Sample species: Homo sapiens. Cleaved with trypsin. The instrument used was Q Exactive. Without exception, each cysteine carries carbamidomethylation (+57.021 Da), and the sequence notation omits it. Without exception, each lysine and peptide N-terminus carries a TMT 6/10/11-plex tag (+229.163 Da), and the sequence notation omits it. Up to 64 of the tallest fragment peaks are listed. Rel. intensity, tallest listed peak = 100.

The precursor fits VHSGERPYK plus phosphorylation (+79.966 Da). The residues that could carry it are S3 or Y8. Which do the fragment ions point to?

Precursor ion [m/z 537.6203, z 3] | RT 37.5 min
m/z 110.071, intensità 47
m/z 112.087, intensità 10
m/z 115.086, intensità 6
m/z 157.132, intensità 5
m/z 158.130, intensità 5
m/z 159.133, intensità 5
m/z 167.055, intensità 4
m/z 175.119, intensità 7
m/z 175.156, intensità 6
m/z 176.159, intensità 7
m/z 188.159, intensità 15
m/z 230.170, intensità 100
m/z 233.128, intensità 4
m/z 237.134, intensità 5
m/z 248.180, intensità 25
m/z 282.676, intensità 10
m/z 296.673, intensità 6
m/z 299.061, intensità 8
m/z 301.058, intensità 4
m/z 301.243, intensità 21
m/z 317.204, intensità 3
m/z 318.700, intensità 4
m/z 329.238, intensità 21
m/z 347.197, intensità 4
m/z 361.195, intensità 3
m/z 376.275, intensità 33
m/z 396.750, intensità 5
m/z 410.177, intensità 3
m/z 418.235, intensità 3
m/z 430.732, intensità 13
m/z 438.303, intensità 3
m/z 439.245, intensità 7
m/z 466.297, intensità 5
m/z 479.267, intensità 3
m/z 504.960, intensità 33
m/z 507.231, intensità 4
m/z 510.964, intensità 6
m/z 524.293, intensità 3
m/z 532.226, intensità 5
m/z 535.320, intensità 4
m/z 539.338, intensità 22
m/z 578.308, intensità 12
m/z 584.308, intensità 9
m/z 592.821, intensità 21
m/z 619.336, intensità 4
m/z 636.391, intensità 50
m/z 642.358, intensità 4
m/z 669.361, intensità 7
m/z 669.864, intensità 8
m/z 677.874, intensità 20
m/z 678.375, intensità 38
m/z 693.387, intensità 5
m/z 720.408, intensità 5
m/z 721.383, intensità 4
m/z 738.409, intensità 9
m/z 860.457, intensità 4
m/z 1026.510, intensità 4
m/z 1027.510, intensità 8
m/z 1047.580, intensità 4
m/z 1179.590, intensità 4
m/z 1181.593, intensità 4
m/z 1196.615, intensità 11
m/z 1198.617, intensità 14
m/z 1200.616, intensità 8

It is on S3, making the peptide VHS(+79.97)GERPYK. The signal assigned to y(4)^2 at 396.750, y(2) at 539.338 and y(3) at 636.391 is compatible with S3 and not with Y8.

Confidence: secure
Fragment matches: {"110.071": "immonium H", "112.087": "immonium R-17", "230.170": "cleaved tag", "296.673": "b(4)-98^2", "301.243": "a(1)", "318.700": "y(3)^2", "329.238": "b(1)", "361.195": "b(5)-98^2", "376.275": "y(1)", "396.750": "y(4)^2", "438.303": "a(2)", "439.245": "b(6)-98^2", "466.297": "b(2)", "504.960": "p-98^3", "524.293": "y(7)-98^2", "535.320": "b(3)-98", "539.338": "y(2)", "592.821": "y(8)-98^2", "636.391": "y(3)", "721.383": "b(5)-98", "1047.580": "y(7)-98"}